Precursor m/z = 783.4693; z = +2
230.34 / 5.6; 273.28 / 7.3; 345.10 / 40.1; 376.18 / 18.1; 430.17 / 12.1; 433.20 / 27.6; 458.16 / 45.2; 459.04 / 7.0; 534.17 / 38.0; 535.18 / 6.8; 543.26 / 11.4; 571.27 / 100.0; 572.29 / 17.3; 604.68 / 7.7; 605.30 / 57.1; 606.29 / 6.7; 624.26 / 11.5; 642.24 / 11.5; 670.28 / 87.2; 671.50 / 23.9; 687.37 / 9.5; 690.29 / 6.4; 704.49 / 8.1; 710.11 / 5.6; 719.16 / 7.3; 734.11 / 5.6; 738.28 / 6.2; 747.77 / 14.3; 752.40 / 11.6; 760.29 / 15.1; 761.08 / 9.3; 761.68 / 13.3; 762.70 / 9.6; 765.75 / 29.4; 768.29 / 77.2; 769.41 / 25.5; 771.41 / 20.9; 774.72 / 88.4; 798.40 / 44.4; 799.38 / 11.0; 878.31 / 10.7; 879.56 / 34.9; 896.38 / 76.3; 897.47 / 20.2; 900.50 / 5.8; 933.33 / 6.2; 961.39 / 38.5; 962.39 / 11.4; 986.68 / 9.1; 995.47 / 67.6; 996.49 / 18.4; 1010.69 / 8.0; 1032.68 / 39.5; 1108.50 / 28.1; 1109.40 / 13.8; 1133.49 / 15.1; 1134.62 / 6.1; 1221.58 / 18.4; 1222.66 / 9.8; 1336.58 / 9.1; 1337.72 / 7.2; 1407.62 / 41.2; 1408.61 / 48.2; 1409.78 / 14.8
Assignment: [+229.1629]-DLLVQYATGK[+229.1629]
Match confidence: firm
Explained intensity: 70%; Cleavages seen: 9 of 9; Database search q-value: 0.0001; Taxon: Homo sapiens; Observed mass: 1564.924 Da
Fragment annotation:
345.10	b1
376.18	y1
430.17	a2
433.20	y2
458.16	b2
459.04	b2 isotope
534.17	y3
535.18	y3 isotope
543.26	a3
571.27	b3
572.29	b3 isotope
605.30	y4
606.29	y4 isotope
642.24	a4
670.28	b4
768.29	y5
769.41	y5 isotope
774.72	prec-H2O++
798.40	b5
799.38	b5 isotope
878.31	y6-H2O
896.38	y6
897.47	y6 isotope
961.39	b6
962.39	b6 isotope
995.47	y7
996.49	y7 isotope
1108.50	y8
1109.40	y8 isotope
1133.49	b8
1134.62	b8 isotope
1221.58	y9
1222.66	y9 isotope

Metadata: Taxon: Homo sapiens. Experimental condition: strain: WM3918; material: melanoma cells; genotype: CRKL overexpression; extract: anti-V5 immunoprecipitation; multiplexed groups: V5-tagged CRKL bait (6 replicates) and untagged CRKL control (5 replicates). Proteins were proteolysed with trypsin. Instrument: Orbitrap Fusion Lumos; fragmentation: CID. Fragments were measured at unit resolution, so match them within 0.5 m/z.